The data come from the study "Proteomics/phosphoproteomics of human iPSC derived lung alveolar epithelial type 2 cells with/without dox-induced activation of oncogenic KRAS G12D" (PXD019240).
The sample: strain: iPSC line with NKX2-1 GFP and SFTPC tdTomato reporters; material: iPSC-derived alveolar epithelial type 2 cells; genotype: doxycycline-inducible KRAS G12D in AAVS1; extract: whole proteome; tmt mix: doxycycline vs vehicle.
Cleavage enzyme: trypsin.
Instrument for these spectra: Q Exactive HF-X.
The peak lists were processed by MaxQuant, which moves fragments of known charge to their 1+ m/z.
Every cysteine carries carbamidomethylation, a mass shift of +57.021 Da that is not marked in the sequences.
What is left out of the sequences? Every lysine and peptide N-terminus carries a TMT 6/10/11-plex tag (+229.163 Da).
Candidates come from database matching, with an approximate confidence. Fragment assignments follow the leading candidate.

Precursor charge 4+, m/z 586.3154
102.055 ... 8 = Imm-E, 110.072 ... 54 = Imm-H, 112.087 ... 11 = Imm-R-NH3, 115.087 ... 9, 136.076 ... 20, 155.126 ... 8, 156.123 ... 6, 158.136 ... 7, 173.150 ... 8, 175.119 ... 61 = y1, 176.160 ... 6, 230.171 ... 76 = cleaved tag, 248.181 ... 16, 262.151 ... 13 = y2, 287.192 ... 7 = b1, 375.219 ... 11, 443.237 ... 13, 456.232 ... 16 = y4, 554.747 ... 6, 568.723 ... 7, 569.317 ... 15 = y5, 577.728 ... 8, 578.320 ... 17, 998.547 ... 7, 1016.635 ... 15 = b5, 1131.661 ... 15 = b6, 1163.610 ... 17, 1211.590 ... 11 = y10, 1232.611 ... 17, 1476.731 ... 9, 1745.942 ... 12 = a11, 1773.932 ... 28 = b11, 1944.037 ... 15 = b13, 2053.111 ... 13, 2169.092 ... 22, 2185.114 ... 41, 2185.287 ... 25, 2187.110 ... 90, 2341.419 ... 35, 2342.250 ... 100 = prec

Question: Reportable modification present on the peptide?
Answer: None to report.

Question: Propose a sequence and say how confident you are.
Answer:
  GICVKDRNENEIGHSR (secure, 99%)

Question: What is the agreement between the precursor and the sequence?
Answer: By calculation the m/z is 586.3154, which means an error of -0.1 ppm.

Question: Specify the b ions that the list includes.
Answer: b1, b5, b6, b11 and b13.